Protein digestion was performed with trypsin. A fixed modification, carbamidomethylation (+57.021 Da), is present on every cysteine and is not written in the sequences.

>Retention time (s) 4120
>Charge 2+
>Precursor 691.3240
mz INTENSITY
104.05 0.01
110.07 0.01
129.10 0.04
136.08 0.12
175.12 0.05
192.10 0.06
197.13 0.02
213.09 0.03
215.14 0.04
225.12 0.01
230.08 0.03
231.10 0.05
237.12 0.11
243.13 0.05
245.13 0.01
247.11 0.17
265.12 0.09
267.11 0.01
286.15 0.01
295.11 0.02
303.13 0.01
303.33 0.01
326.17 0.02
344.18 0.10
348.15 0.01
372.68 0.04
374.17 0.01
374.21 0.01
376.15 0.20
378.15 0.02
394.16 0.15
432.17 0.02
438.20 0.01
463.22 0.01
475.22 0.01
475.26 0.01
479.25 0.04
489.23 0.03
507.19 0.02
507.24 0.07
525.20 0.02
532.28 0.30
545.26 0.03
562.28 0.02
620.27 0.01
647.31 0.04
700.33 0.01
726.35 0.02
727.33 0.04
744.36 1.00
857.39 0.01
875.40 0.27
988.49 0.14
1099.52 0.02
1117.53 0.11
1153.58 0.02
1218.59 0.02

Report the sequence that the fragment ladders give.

Precursor at m/z 691.3240 and 2+, hence neutral mass 1380.633 Da.

The y series goes from the C-terminus, and its starting value is water plus a proton (19.018):
y1 175.12: +156.10 = R
y3 374.21: +199.09 = a gap that could be A + Q
y4 475.26: +101.05 = T
y5 532.28: +57.02 = G
y6 647.31: +115.03 = D
y7 744.36: +97.05 = P
y8 875.40: +131.04 = M
y9 988.49: +113.09 = L/I
y10 1117.53: +129.04 = E
Difference between MH+ and the last y ion: 264.11 = a gap that could be T + Y

Starting from a proton (1.007), the b series reads from the N-terminus:
b2 265.12: +264.11 = a gap that could be T + Y
b3 394.16: +129.04 = E
b4 507.24: +113.08 = L/I

Result: [gap 264.11]ELMPDGT[gap 199.09]R, incomplete where a mass is shown. L is written for L/I.

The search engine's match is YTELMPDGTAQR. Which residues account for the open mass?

Gap 264.11 -> YT (264.111)
Gap 199.09 -> AQ (199.096)
Its calculated mass is 1380.634 Da, and the precursor gives 1380.633.

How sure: 99%
Ions assigned:
175.12 → y1
374.21 → y3
475.26 → y4
532.28 → y5
647.31 → y6
744.36 → y7
372.68 → y7++
875.40 → y8
438.20 → y8++
988.49 → y9
1117.53 → y10
265.12 → b2
394.16 → b3
507.24 → b4
286.15 → y2-NH3
726.35 → y7-H2O
727.33 → y7-NH3
857.39 → y8-H2O
1099.52 → y10-H2O
247.11 → b2-H2O
376.15 → b3-H2O
489.23 → b4-H2O
620.27 → b5-H2O
237.12 → a2
479.25 → a4
213.09 → internal-PD
215.14 → internal-EL-CO
225.12 → internal-EL-H2O
231.10 → internal-TE
243.13 → internal-EL
245.13 → internal-LM
326.17 → internal-TEL-H2O
344.18 → internal-TEL
374.17 → internal-ELM
475.22 → internal-TELM
104.05 → imm(M)
136.08 → imm(Y)